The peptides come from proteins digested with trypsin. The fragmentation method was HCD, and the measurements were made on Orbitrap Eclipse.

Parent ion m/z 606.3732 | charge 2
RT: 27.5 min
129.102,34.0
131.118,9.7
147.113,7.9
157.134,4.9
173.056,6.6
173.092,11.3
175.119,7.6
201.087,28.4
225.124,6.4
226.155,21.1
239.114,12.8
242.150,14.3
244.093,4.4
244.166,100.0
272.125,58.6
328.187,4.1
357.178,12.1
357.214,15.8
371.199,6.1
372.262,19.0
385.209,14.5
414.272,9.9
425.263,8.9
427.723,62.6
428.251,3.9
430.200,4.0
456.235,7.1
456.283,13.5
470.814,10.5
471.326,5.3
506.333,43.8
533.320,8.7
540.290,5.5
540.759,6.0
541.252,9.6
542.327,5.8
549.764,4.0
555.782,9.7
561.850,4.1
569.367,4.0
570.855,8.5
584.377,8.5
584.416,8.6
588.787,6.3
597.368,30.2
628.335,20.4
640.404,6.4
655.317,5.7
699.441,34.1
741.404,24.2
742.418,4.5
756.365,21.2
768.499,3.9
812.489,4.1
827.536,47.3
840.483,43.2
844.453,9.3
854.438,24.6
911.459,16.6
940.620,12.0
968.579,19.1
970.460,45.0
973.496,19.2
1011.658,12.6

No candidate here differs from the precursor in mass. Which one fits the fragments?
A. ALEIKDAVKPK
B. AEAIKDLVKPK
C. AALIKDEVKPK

Option B: AEAIKDLVKPK.

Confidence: 99%
Interpreted peaks:
  129.10 y1-H2O
  147.11 y1
  173.09 a2
  201.09 b2
  226.16 y2-H2O
  244.17 y2
  272.13 b3
  328.19 internal-DLV
  357.21 a4
  372.26 y3
  385.21 b4
  414.27 y7++
  428.25 internal-AIKD
  456.28 internal-KDLV
  470.81 y8++
  471.33 y4
  506.33 y9++
  533.32 b10++
  561.85 y10-H2O++
  570.86 y10++
  584.42 y5
  597.37 precursor-H2O++
  628.34 b6
  699.44 y6
  812.49 a8
  827.54 y7
  840.48 b8
  940.62 y8
  968.58 b9
  1011.66 y9